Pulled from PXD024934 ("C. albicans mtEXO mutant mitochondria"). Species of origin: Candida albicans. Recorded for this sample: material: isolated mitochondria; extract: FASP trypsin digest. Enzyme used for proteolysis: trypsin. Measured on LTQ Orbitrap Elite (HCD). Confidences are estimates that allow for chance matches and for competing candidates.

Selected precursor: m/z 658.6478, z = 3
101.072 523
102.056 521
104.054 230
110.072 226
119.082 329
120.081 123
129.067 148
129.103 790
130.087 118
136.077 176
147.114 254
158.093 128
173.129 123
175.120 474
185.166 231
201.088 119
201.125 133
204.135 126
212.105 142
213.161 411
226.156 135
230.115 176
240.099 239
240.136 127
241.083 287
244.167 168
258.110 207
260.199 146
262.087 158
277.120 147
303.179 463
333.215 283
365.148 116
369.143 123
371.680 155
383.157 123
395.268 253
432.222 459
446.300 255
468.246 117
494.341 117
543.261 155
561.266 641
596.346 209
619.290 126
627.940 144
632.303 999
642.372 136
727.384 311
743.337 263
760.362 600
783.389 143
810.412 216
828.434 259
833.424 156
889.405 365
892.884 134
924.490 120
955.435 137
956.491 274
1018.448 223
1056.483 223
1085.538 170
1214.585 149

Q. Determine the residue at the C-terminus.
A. Arginine, written R.

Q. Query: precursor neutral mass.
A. In daltons, 1972.922, from (m/z − 1.00728) × 3.

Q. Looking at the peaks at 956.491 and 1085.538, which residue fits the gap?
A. Between the peaks lies a gap of 129.047, matching glutamate (E), for which the residue mass is 129.043.

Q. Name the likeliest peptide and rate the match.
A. KPLQEMTQEEQAEEGAR [0.99]

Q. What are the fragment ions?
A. 632.30 [y6], 561.27 [y5], 760.36 [y7], 101.07 [immonium Q], 102.06 [immonium E], 175.12 [y1], 303.18 [y3], 432.22 [y4], 889.41 [y8], 727.38 [b6], 956.49 [b8], 743.34 [y7-NH3], 828.43 [b7], 240.10 [internal QE-H2O], 104.05 [immonium M], 1018.45 [y9], 596.35 [b5], 258.11 [internal QE], 230.12 [internal TQ], 1085.54 [b9], 371.68 [y7-H2O^2], 1214.59 [b10], 129.07 [internal GA], 212.11 [internal TQ-H2O], 226.16 [b2], 158.09 [y1-NH3], 201.09 [internal AE], 468.25 [internal PLQE]

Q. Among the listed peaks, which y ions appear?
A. y1, y3, y4, y5, y6, y7, y8 and y9.

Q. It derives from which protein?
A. Mitochondrial import inner membrane translocase subunit TIM22 (TIM22, A0A1D8PI78), residues 15 to 31.